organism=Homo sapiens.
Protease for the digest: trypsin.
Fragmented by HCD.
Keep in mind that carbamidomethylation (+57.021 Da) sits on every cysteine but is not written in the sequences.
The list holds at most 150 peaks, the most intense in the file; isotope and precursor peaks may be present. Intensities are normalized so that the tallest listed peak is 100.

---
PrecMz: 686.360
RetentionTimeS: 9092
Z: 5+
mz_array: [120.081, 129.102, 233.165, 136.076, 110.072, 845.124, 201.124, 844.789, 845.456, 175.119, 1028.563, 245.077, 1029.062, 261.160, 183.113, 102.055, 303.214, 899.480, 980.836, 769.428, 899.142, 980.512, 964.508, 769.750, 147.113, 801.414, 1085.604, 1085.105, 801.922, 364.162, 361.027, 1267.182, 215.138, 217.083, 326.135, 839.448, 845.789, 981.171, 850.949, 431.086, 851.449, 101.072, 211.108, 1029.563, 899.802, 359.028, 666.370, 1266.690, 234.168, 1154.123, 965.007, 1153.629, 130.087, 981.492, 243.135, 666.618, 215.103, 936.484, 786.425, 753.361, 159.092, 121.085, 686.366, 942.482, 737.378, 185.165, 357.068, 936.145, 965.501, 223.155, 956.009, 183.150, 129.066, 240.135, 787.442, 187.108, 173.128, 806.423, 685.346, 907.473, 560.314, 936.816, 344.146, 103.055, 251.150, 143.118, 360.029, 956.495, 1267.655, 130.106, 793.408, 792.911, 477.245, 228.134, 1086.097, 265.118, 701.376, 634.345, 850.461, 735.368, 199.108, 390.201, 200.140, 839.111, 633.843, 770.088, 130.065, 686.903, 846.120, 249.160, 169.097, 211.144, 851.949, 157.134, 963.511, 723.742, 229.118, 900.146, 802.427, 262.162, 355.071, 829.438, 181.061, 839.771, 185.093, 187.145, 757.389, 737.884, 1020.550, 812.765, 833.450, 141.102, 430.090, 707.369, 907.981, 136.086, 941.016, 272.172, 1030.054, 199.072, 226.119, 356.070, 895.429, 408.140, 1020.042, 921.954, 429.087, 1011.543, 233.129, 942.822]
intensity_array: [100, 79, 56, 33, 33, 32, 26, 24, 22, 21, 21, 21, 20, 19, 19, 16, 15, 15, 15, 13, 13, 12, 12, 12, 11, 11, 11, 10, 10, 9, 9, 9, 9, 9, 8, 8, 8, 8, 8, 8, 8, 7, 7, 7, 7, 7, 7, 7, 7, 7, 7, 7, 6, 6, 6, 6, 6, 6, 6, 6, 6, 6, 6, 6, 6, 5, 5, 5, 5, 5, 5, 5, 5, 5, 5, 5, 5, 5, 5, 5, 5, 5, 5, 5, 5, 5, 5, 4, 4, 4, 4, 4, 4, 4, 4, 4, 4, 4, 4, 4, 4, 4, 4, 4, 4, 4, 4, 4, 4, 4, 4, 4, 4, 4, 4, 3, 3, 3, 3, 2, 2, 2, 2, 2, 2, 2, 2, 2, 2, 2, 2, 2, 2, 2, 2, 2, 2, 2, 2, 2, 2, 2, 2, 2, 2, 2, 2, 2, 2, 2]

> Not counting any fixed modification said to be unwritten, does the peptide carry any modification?
None.

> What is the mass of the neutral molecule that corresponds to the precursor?
Multiplying (m/z − 1.00728) by 5 gives a neutral mass of 3426.764 Da.

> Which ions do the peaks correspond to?
175.119: y1 | 303.214: y2 | 560.314: y4 | 737.378: y11^2 | 801.414: y12^2 | 850.949: y13^2 | 964.508: y15^2 | 1028.563: y16^2 | 1085.105: y17^2 | 723.742: y17^3 | 1153.629: y18^2 | 769.428: y18^3 | 1266.690: y20^2 | 844.789: y20^3 | 899.142: y21^3 | 980.512: y23^3 | 261.160: b2 | 390.201: b3 | 792.911: y12-NH3^2 | 956.009: y15-NH3^2 | 1020.042: y16-NH3^2 | 233.165: a2 | 187.108: internal VD-CO | 200.140: internal NL-CO | 201.124: internal EV-CO | 211.108: internal EV-H2O | 215.103: internal VD | 215.138: internal LE-CO | 217.083: internal DE-CO | 223.155: internal HI-CO | 228.134: internal NL | 229.118: internal EV | 243.135: internal LE | 245.077: internal DE | 251.150: internal HI | 326.135: internal EVD-H2O | 344.146: internal EVD | 364.162: internal PEH | 408.140: internal DEY | 477.245: internal PEHI | 101.072: immonium Q | 102.055: immonium E | 110.072: immonium H | 120.081: immonium F | 136.076: immonium Y | 121.085: immonium F+i | 234.168: a2+i | 262.162: b2+i | 737.884: y11^2+i | 793.408: y12-NH3^2+i | 801.922: y12^2+i | 802.427: y12^2+2i | 845.124: y20^3+i | 845.456: y20^3+2i | 845.789: y20^3+3i | 851.449: y13^2+i | 851.949: y13^2+2i | 899.480: y21^3+i | 965.007: y15^2+i | 965.501: y15^2+2i | 1020.550: y16-NH3^2+i | 1029.062: y16^2+i | 1029.563: y16^2+2i | 1085.604: y17^2+i | 1086.097: y17^2+2i | 1154.123: y18^2+i | 1267.182: y20^2+i

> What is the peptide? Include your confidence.
FLEVDEYPEHIKNLVQKERELEEQEKR
Estimated confidence: probable, 90%

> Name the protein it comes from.
Ubiquitin carboxyl-terminal hydrolase 47 (USP47, Q96K76), residues 572 to 598.

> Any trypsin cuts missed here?
Total missed: 4 (after K12, K17, R19 and K26).